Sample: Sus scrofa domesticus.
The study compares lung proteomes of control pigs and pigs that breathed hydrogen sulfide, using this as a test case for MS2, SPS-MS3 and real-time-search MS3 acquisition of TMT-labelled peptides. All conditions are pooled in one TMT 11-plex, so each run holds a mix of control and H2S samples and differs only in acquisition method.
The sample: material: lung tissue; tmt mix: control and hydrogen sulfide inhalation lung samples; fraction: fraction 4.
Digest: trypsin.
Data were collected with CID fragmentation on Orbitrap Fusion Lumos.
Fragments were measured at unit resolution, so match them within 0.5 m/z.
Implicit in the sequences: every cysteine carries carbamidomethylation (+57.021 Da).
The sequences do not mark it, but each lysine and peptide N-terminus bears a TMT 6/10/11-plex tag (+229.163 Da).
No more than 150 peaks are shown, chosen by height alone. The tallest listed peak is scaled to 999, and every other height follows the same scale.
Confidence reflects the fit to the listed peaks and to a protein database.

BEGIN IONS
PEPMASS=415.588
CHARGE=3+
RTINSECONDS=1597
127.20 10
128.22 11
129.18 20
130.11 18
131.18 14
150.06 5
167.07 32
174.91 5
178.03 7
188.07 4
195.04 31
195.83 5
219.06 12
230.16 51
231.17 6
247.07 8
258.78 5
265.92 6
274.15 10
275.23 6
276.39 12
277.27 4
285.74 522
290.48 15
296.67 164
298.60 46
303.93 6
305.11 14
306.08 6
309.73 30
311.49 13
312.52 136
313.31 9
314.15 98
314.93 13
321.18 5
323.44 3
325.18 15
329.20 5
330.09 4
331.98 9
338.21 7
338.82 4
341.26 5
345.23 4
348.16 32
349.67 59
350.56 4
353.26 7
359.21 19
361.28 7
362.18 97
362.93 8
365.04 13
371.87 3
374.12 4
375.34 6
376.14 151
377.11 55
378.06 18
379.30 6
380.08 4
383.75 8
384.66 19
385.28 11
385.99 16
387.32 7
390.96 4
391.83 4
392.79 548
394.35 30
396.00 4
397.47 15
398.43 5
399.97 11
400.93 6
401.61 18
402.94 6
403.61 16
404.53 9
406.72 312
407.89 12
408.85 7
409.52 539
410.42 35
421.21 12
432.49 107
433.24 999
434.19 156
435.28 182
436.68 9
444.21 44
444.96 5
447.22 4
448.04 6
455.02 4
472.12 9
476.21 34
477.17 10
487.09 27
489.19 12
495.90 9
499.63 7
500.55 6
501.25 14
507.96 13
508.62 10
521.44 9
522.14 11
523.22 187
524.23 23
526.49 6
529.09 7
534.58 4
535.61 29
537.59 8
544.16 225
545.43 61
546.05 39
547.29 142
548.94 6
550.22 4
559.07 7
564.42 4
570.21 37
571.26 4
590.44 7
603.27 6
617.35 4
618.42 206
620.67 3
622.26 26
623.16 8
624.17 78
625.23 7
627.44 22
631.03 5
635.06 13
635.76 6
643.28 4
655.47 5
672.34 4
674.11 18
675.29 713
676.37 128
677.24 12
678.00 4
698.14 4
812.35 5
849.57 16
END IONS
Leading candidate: FVAAGHGK (confidence 0.99)
PTMs: only the fixed ones; Molecular formula: C52[13C]8H95N13[15N]2O13; Calculated mass: 1243.7443 Da; Intensity explained: 57%; Bond coverage: 6 of 7; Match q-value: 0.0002; Source protein: Lymphocyte-specific protein 1 (LSP1, A0A0B8S055); Residues: 334-341; Precursor neutral mass: 1243.742 Da
Annotated peaks: 376.14 y1 | 433.24 y2 | 570.21 y3 | 285.74 y3^2 | 627.44 y4 | 314.15 y4^2 | 349.67 y5^2 | 476.21 b2 | 547.29 b3 | 618.42 b4 | 309.73 b4^2 | 675.29 b5 | 406.72 b6^2 | 409.52 parent-18^3 | 434.19 y2+i | 477.17 b2+i | 571.26 y3+i | 676.37 b5+i